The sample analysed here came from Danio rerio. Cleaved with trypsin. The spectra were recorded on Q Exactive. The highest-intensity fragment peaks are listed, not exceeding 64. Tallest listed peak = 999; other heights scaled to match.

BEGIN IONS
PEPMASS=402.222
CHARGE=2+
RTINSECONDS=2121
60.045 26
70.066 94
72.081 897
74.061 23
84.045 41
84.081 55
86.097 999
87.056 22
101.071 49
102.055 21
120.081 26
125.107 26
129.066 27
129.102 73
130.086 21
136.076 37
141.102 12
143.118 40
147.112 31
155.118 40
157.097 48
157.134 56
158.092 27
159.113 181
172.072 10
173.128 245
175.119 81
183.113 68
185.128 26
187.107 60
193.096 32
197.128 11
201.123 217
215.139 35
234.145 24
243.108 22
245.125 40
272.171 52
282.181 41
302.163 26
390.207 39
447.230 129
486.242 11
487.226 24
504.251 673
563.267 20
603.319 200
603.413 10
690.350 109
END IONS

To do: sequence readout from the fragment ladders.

The neutral mass of the precursor (m/z 402.222, 2+) is 802.429 Da.

The y series goes from the C-terminus, and its starting value is water plus a proton (19.018):
y1 175.119: +156.101 = R
y 390.207: +215.088 = a mass that would fit N + T, or Q + S
y 447.230: +57.023 = G
y 504.251: +57.021 = G
y 603.319: +99.068 = V
y 690.350: +87.031 = S
Last y -> MH+ (whole peptide): 113.09 = L/I

Putting the steps together: LSVGG[215.088]R. This is not a full sequence. L is written for L/I.

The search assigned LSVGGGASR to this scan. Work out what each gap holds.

215.088: GAS, 215.091 by calculation
The peptide's calculated mass is 802.430 Da.

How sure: 0.99
What each peak is: immonium L/I 86.097 | immonium V 72.081 | y6 504.251 | a2 173.128 | b2 201.123 | y7 603.319 | internal SV-CO 159.113 | y5 447.230 | y8 690.350 | y1 175.119 | internal VG-CO 129.102 | b2-H2O 183.113 | internal SV 187.107 | internal GA-CO 101.071 | internal VG 157.097 | b3-H2O 282.181 | y2-NH3 245.125 | y4 390.207 | y1-NH3 158.092 | internal GA 129.066 | immonium S 60.045 | y7²⁺ 302.163 | y6-NH3 487.226 | internal GGGA 243.108 | y6-H2O 486.242 | internal GGG 172.072